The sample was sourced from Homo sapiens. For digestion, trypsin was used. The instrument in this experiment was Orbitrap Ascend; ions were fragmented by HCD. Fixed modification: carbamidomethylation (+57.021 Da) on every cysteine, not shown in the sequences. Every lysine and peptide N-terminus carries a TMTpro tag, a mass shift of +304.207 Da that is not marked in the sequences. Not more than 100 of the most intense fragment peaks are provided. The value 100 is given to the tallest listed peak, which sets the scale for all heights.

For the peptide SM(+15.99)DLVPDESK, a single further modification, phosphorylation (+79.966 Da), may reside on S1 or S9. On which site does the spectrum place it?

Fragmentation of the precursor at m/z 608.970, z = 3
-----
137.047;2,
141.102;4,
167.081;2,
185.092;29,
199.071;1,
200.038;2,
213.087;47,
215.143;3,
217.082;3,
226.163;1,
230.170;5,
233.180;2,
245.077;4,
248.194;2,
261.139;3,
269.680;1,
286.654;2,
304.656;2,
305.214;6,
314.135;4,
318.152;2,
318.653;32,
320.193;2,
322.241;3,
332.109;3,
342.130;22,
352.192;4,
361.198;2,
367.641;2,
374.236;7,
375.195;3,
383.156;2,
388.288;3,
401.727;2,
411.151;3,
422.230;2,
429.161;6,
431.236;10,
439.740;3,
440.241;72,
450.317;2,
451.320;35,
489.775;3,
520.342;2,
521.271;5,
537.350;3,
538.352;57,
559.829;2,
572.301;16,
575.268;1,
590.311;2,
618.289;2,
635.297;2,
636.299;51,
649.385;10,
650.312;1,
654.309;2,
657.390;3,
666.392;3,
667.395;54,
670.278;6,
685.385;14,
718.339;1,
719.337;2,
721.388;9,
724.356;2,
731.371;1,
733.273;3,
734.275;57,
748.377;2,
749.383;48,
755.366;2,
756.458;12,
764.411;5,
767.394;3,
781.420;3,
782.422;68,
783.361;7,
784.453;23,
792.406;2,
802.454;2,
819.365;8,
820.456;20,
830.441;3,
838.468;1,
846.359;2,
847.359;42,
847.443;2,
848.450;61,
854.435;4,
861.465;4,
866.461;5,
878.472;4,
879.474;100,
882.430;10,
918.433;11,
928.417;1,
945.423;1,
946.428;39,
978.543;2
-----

The modification lies on S1, hence S(+79.97)M(+15.99)DLVPDESK. S1 fits y5++ at 440.241, y4 at 782.422 and y5 at 879.474; the alternative, S9, fails to.

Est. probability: 99%
Annotated peaks: 185.09 is PD-CO internal | 199.07 is ES-H2O internal | 213.09 is PD internal | 217.08 is ES internal | 226.16 is y1++ | 245.08 is DE internal | 269.68 is y2++ | 305.21 is cleaved tag | 332.11 is DES internal | 342.13 is PDE internal | 429.16 is PDES internal | 431.24 is y5-H2O++ | 440.24 is y5++ | 451.32 is y1 | 489.78 is y6++ | 520.34 is y2-H2O | 521.27 is b2-H3PO4 | 538.35 is y2 | 636.30 is b3-H3PO4 | 649.39 is y3-H2O | 667.40 is y3 | 670.28 is b3-CH4SO | 734.28 is b3 | 749.38 is b4-H3PO4 | 764.41 is y4-H2O | 782.42 is y4 | 783.36 is b4-CH4SO | 819.37 is a4 | 847.36 is b4 | 848.45 is b5-H3PO4 | 861.47 is y5-H2O | 879.47 is y5 | 882.43 is b5-CH4SO | 918.43 is a5 | 928.42 is b5-H2O | 946.43 is b5 | 978.54 is y6